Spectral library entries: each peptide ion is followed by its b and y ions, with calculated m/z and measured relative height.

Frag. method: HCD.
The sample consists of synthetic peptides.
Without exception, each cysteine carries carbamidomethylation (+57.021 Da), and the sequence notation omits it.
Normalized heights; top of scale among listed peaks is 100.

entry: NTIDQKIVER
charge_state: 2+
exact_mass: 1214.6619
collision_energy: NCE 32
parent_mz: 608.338
mzs: [175.119, 216.098, 304.162, 329.182, 386.737, 403.230, 444.251, 500.793, 516.314, 551.317, 644.409, 772.468, 813.446, 887.495, 1000.579]
intensities: [33, 40, 8, 7, 6, 24, 13, 29, 32, 16, 22, 38, 3, 100, 46]
assignment: ["y(1)", "b(2)", "y(2)", "b(3)", "y(6)++", "y(3)", "y(7)++", "y(8)++", "y(4)", "y(9)++", "y(5)", "y(6)", "b(7)", "y(7)", "y(8)"]

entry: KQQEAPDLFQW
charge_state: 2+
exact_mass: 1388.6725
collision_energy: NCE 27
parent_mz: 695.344
mzs: [205.097, 257.161, 333.156, 385.219, 399.193, 455.735, 480.224, 514.262, 529.269, 585.299, 593.299, 593.308, 682.352, 797.379, 805.388, 876.425, 910.463, 1005.468, 1057.531, 1133.526, 1185.590]
intensities: [32, 2, 33, 5, 3, 13, 7, 12, 12, 44, 7, 7, 2, 34, 23, 6, 100, 1, 74, 1, 39]
assignment: ["y(1)", "b(2)", "y(2)", "b(3)", "b(7)++", "b(8)++", "y(3)", "b(4)", "b(9)++", "b(5)", "b(10)++", "y(4)", "b(6)", "b(7)", "y(6)", "y(7)", "b(8)", "y(8)", "b(9)", "y(9)", "b(10)"]

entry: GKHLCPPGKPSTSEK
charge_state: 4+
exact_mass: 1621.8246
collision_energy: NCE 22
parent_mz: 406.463
mzs: [147.113, 186.124, 276.137, 298.652, 323.183, 324.664, 325.845, 343.185, 347.179, 363.187, 388.711, 395.705, 396.529, 424.216, 436.267, 464.235, 465.748, 479.910, 488.263, 492.914, 514.275, 551.267, 594.290, 596.297, 630.830, 648.320, 674.346, 930.489]
intensities: [5, 4, 9, 27, 4, 21, 2, 27, 14, 2, 2, 4, 7, 7, 6, 3, 48, 6, 7, 3, 100, 5, 2, 12, 2, 12, 3, 2]
assignment: ["y(1)", "b(2)", "y(5)++", "b(5)++", "b(3)", "y(6)++", "b(9)+++", "y(10)+++", "b(6)++", "y(3)", "y(7)++", "b(7)++", "y(11)+++", "b(8)++", "b(4)", "y(4)", "y(9)++", "y(13)+++", "b(9)++", "b(14)+++", "y(10)++", "y(5)", "y(11)++", "b(5)", "b(12)++", "y(6)", "b(13)++", "y(9)"]

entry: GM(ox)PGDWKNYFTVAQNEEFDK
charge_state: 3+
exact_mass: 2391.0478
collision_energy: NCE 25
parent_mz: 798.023
mzs: [147.113, 205.064, 262.140, 409.208, 455.201, 490.720, 538.251, 540.254, 590.778, 606.761, 657.285, 660.245, 667.293, 706.819, 781.336, 863.388, 866.912, 902.383, 909.395, 959.952, 980.432, 1017.466, 1065.446, 1079.500, 1094.503, 1180.548, 1212.514, 1313.562, 1327.616, 1412.630]
intensities: [6, 31, 7, 6, 4, 6, 7, 4, 6, 7, 10, 5, 8, 2, 26, 2, 3, 3, 29, 8, 59, 3, 4, 18, 100, 23, 5, 5, 4, 3]
assignment: ["y(1)", "b(2)", "y(2)", "y(3)", "y(7)++", "y(8)++", "y(4)", "y(9)++", "y(10)++", "b(10)++", "b(11)++", "b(6)", "y(5)", "b(12)++", "y(6)", "b(15)++", "y(14)++", "b(8)", "y(7)", "y(15)++", "y(8)", "y(16)++", "b(9)", "y(9)", "y(18)++", "y(10)", "b(10)", "b(11)", "y(11)", "b(12)"]

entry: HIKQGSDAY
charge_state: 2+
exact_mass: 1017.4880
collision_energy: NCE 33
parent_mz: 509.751
mzs: [182.081, 251.150, 253.118, 326.182, 379.245, 383.696, 419.214, 564.325, 640.257, 651.357, 766.384, 768.352, 837.421, 881.436]
intensities: [96, 36, 28, 9, 7, 100, 58, 8, 8, 23, 23, 43, 30, 22]
assignment: ["y(1)", "b(2)", "y(2)", "b(6)++", "b(3)", "b(7)++", "b(8)++", "b(5)", "y(6)", "b(6)", "b(7)", "y(7)", "b(8)", "y(8)"]